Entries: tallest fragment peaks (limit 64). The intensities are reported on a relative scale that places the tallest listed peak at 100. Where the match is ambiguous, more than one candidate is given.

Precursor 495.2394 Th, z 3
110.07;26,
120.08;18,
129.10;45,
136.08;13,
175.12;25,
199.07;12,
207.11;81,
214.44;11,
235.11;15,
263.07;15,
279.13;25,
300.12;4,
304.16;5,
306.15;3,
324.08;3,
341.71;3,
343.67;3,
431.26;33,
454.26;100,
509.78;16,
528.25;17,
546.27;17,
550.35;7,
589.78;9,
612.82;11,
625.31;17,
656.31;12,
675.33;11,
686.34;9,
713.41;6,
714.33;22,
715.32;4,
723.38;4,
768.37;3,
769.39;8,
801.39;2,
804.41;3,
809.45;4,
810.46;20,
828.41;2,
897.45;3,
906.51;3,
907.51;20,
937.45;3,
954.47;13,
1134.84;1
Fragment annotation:
H immonium	110.07
F immonium	120.08
y1	175.12
a2	207.11
b2	235.11
y2	304.16
b3	306.15
y4	528.25
y9(2+)	546.27
y10(2+)	589.78
y11(2+)	625.31
y5	656.31
b7	715.32
y6	769.39
b8	828.41
y7	897.45
y8-17	937.45
y8	954.47
Potential peptides: {"SFASHGQLQSHER": "99%"}
Elemental formula: C62H94N22O21
Theoretical neutral mass: 1482.6964 Da
Backbone bonds with an ion: 10 of 12
Protein's organism: Mus musculus
Measured neutral mass: 1482.696 Da

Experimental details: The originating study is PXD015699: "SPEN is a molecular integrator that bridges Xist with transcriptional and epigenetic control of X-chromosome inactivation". Material from Mus musculus was analysed. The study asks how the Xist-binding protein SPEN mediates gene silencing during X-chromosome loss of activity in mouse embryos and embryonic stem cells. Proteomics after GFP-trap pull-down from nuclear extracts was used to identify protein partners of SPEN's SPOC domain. Recorded for this sample: material: nuclear extract; extract: GFP-trap immunoprecipitate. Digestion protease: trypsin. Instrument: Q Exactive HF-X, HCD.